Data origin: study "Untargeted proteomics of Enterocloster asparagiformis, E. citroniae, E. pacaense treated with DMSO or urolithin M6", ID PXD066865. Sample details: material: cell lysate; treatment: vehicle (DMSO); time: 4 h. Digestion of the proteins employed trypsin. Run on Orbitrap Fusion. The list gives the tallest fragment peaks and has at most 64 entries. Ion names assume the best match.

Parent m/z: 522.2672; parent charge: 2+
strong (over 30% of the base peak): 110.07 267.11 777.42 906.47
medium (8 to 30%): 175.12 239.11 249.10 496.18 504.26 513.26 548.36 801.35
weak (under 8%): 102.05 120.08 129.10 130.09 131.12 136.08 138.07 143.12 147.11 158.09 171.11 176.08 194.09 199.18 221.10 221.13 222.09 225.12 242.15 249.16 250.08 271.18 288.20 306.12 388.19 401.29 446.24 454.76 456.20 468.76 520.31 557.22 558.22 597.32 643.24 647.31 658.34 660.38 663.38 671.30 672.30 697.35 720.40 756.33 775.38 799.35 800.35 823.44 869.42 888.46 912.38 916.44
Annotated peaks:
- y7, 777.42
- H immonium, 110.07
- y8, 906.47
- b2, 267.11
- a2, 239.11
- y4, 548.36
- b2-H2O, 249.10
- y1, 175.12
- prec-H2O(2+), 513.26
- b5, 496.18
- b7, 756.33
- y8-H2O, 888.46
- y6, 720.40
- b8, 869.42
- b3-H2O, 306.12
- b6, 643.24
- y2-NH3, 271.18
- F immonium, 120.08
- y2, 288.20
- y1-NH3, 158.09
- y3, 401.29
- y5, 663.38
- E immonium, 102.05
Best hit: HEGGDFLLR
Conf.: 99%
Mods: none; Formula: C46H70N14O14; Calculated mass: 1042.5196 Da; Share of listed intensity explained: 78%; Backbone bonds with an ion: 8 of 8; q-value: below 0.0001; Residues whose order the peaks leave open: none